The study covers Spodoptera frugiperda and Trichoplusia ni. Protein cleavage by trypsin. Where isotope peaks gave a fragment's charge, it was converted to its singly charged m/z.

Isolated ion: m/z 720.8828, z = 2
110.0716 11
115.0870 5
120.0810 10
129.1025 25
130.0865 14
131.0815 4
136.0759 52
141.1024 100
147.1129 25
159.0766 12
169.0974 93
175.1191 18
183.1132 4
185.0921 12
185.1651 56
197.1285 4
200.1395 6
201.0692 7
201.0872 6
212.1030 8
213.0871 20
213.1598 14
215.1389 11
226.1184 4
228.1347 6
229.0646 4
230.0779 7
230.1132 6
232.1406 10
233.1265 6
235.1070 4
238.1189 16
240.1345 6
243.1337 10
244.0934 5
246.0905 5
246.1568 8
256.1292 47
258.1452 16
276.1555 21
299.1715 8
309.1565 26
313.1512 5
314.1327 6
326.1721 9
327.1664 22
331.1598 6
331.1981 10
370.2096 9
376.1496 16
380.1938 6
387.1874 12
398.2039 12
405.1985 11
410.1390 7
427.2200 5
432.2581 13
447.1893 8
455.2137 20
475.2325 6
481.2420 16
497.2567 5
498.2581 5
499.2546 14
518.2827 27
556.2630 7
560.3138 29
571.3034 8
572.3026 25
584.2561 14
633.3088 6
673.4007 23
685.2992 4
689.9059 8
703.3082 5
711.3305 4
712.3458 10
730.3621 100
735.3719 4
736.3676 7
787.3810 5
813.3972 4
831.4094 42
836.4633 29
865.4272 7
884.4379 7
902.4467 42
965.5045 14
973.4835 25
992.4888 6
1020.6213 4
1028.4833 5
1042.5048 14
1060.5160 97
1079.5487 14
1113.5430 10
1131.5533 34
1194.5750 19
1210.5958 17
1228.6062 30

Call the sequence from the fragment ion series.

The precursor appears at m/z 720.8828 with charge 2+; its neutral mass is 1439.751 Da.

Stepping through the y ions from the C-terminus, beginning from water plus a proton (19.018):
y1 147.1129: +128.0951 = K
y2 276.1555: +129.0426 = E
y3 405.1985: +129.0430 = E
y4 518.2827: +113.0842 = L/I
y5 633.3088: +115.0261 = D
y6 730.3621: +97.0533 = P
y7 831.4094: +101.0473 = T
y8 902.4467: +71.0373 = A
y9 973.4835: +71.0368 = A
y10 1060.5160: +87.0325 = S
y11 1131.5533: +71.0373 = A
y12 1228.6062: +97.0529 = P
From the last y ion up to MH+: 212.15 = possibly L/I + V (order not shown)

Together the steps give [212.15 Da]PASAATPDLEEK, with each open stretch written as its mass. Leu and Ile weigh the same, so both are written L.

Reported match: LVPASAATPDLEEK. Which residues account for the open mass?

212.15 = LV (calculated 212.152)
Whole peptide: calculated 1439.751 Da, measured 1439.751.

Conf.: 0.99
Labelled peaks:
y1: 147.1129
y2: 276.1555
y3: 405.1985
y4: 518.2827
y5: 633.3088
y6: 730.3621
y7: 831.4094
y8: 902.4467
y9: 973.4835
y10: 1060.5160
y11: 1131.5533
y12: 1228.6062
b2: 213.1598
y1-H2O: 129.1025
y1-NH3: 130.0865
y2-H2O: 258.1452
y3-H2O: 387.1874
y6-H2O: 712.3458
y7-H2O: 813.3972
y8-H2O: 884.4379
y10-H2O: 1042.5048
y11-H2O: 1113.5430
y12-H2O: 1210.5958
a2: 185.1651
int. ASA-H2O: 212.1030
int. ASA: 230.1132
int. PAS-H2O: 238.1189
int. PAS: 256.1292
int. TPD: 314.1327
int. PDL: 326.1721
int. PASA: 327.1664
int. SAAT: 331.1598
int. PASAA: 398.2039
int. TPDL: 427.2200
int. PDLE: 455.2137
int. PASAAT: 499.2546
int. PDLEE: 584.2561